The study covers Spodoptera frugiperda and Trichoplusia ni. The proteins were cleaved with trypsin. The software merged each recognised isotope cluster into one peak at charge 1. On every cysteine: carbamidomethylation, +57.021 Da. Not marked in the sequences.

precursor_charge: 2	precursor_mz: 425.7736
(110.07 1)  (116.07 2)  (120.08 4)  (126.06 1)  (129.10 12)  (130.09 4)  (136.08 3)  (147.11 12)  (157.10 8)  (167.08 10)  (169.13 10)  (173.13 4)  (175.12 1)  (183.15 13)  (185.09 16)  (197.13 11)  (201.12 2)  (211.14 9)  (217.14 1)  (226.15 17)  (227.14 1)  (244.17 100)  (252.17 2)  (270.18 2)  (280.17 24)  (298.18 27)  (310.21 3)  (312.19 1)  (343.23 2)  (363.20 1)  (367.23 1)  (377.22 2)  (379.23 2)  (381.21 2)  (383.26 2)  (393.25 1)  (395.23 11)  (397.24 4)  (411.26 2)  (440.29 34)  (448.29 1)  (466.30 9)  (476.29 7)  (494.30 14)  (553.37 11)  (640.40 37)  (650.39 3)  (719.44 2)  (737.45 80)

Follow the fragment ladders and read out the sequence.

Precursor at m/z 425.7736 and 2+, hence neutral mass 849.533 Da.

Starting from water plus a proton (19.018), the y series reads from the C-terminus:
y1 147.11: +128.09 = K
y2 244.17: +97.06 = P
y3 343.23: +99.06 = V
y4 440.29: +97.06 = P
y5 553.37: +113.08 = L/I
y6 640.40: +87.03 = S
y7 737.45: +97.05 = P
Mass difference, last y ion to MH+: 113.09 = L/I

Here is the b series, read from the N-terminus and starting from a proton (1.007):
b2 211.14: +210.13 = a gap consistent with L/I + P
b3 298.18: +87.04 = S
b4 411.26: +113.08 = L/I

The spectrum matches LPSLPVPK, whose calculated mass is 849.532 Da. Note that the steps do not separate L from I.

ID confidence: confident, 99%
Interpreted peaks: 147.11: y1 +K | 244.17: y2 +P | 343.23: y3 +V | 440.29: y4 +P | 553.37: y5 +L | 640.40: y6 +S | 737.45: y7 +P | 211.14: b2 +LP | 298.18: b3 +S | 411.26: b4 +L | 129.10: y1-H2O | 130.09: y1-NH3 | 226.15: y2-H2O | 227.14: y2-NH3 | 312.19: y6-NH3++ | 719.44: y7-H2O | 280.17: b3-H2O | 393.25: b4-H2O | 183.15: a2 | 270.18: a3 | 383.26: a4 | 157.10: int. PS-CO | 167.08: int. PS-H2O | 169.13: int. PV-CO | 173.13: int. SL-CO | 185.09: int. PS | 197.13: int. PV | 201.12: int. SL | 310.21: int. LPV | 395.23: int. PSLP | 397.24: int. SLPV | 494.30: int. PSLPV